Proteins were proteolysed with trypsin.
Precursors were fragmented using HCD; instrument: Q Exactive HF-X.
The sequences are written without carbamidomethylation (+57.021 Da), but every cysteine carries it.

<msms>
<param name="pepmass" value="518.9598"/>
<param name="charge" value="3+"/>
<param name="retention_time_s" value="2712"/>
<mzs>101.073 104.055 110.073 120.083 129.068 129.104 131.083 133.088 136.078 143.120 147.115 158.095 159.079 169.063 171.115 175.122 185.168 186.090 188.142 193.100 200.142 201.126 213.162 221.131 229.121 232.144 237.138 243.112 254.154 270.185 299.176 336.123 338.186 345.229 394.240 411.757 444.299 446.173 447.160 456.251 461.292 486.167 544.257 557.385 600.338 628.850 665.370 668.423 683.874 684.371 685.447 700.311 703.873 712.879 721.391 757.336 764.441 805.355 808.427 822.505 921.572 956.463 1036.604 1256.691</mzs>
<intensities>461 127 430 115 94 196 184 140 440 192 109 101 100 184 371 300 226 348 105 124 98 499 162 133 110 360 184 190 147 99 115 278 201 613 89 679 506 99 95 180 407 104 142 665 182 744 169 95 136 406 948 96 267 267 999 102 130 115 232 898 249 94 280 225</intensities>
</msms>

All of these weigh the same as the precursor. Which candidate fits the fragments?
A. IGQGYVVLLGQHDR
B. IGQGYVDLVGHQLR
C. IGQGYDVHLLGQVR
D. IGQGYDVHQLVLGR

Select D (IGQGYDVHQLVLGR).

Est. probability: 99%
Fragment ions: 101.073: imm Q, 110.073: imm H, 136.078: imm Y, 143.120: a2+, 158.095: y1-NH3+, 171.115: b2+, 175.122: y1+, 185.168: int(LV-CO), 186.090: int(GQ), 213.162: int(LV), 232.144: y2+, 237.138: int(VH), 243.112: int(GQG), 270.185: int(VLG), 299.176: b3+, 336.123: int(GYD), 338.186: b4-H2O+, 345.229: y3+, 411.757: y7++, 444.299: y4+, 461.292: y8++, 557.385: y5+, 600.338: y10++, 628.850: y11++, 668.423: y6-NH3+, 683.874: y12-H2O++, 684.371: y12-NH3++, 685.447: y6+, 712.879: y13-NH3++, 721.391: y13++, 822.505: y7+, 921.572: y8+, 1036.604: y9+, 1256.691: y11+